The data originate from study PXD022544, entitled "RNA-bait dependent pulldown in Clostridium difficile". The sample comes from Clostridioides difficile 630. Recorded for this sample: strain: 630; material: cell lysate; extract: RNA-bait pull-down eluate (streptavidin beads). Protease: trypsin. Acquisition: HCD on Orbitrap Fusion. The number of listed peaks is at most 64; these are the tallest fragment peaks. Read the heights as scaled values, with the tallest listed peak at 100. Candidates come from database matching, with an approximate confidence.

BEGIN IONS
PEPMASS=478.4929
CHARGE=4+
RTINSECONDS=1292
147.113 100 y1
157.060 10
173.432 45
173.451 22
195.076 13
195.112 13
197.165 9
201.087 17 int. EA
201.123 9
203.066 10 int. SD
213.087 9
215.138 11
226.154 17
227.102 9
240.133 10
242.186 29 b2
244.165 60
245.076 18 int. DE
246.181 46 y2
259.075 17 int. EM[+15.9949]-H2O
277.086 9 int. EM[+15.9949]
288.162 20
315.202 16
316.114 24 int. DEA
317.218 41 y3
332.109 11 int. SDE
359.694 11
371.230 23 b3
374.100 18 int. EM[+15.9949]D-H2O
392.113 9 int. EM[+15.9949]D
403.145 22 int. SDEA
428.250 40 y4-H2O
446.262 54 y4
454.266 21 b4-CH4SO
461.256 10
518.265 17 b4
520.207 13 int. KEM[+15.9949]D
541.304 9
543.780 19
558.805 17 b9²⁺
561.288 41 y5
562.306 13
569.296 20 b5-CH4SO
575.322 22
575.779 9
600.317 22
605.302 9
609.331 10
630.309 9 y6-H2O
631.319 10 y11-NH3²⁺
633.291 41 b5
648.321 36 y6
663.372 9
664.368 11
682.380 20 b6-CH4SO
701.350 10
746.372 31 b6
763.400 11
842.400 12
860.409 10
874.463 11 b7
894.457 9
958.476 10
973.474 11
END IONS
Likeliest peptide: LKEM[+15.9949]DIKLEM[+15.9949]SDEAVK
Certainty: 99%
Competing matches: n/a
Modifications: oxidation on M4 and oxidation on M10 | Calculated monoisotopic mass: 1909.9377 Da | Explained intensity: 61% | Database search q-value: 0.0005 | Protein's organism: Clostridioides difficile | Precursor neutral mass: 1909.942 Da